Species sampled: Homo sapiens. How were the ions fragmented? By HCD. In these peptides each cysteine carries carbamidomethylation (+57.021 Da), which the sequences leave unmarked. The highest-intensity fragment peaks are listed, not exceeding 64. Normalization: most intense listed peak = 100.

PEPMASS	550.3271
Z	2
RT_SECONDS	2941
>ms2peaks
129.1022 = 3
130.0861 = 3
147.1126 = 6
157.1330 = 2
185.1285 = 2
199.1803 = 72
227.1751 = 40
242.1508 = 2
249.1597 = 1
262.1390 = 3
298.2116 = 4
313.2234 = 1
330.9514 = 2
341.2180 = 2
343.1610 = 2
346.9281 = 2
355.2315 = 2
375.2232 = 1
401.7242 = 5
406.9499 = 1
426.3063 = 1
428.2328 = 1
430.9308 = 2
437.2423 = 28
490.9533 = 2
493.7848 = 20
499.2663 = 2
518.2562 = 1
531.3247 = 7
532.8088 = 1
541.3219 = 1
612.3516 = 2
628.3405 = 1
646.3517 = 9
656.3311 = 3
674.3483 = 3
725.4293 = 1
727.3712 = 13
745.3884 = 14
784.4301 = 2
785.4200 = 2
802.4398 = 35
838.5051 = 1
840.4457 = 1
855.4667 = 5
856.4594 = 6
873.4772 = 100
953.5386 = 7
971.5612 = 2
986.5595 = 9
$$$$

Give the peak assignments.
147.1126: y1 +K
262.1390: y2 +D
375.2232: y3 +L
531.3247: y4 +R
646.3517: y5 +D
802.4398: y7 +GV
401.7242: y7^2
873.4772: y8 +A
437.2423: y8^2
986.5595: y9 +L
493.7848: y9^2
227.1751: b2 +LL
298.2116: b3 +A
355.2315: b4 +G
725.4293: b7 +VDR
838.5051: b8 +L
953.5386: b9 +D
129.1022: y1-H2O
130.0861: y1-NH3
628.3405: y5-H2O
784.4301: y7-H2O
785.4200: y7-NH3
855.4667: y8-H2O
428.2328: y8-H2O^2
199.1803: a2
541.3219: precursor-H2O^2
157.1330: internal LA-CO
185.1285: internal LA
242.1508: internal LAG
341.2180: internal LAGV
343.1610: internal AGVD

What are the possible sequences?
LLAGVDRLDK, probability 0.99

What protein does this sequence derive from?
Protein phosphatase methylesterase 1 (PPME1, Q9Y570), residues 319 to 328.

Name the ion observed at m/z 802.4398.
m/z 802.4398 = y7; the last 7 residues (GVDRLDK), charge 1+.

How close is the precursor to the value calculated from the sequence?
-0.1 ppm, based on a calculated m/z of 550.3271.